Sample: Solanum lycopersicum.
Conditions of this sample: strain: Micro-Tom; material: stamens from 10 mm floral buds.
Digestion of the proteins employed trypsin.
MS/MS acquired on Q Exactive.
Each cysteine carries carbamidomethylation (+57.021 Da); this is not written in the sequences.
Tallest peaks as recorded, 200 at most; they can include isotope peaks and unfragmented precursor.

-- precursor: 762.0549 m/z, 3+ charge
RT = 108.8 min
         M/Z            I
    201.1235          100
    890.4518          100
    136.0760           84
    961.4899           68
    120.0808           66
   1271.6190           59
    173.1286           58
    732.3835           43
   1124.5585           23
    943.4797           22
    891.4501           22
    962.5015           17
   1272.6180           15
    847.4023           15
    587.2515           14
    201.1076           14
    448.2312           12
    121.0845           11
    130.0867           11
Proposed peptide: SLLPMATDAIFYAGTGNLLCR - 90%
Mods: only the fixed ones
Theoretical neutral mass: 2283.1392 Da
Matched intensity: 95%
Cleavages seen: 7 of 20
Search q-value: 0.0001
Protein: Coatomer subunit alpha (LOC101264027, A0A3Q7H772)
Residues: 449-469
Neutral mass: 2283.143 Da
Peak identities:
201.1235  b2
890.4518  y8
136.0760  Imm-Y
961.4899  y9
120.0808  Imm-F
1271.6190  y11
173.1286  a2
732.3835  y6
1124.5585  y10
943.4797  y9-H2O
891.4501  y8 isotope
962.5015  y9 isotope
1272.6180  y11 isotope
587.2515  internal-PMATDA
448.2312  y3
121.0845  Imm-F isotope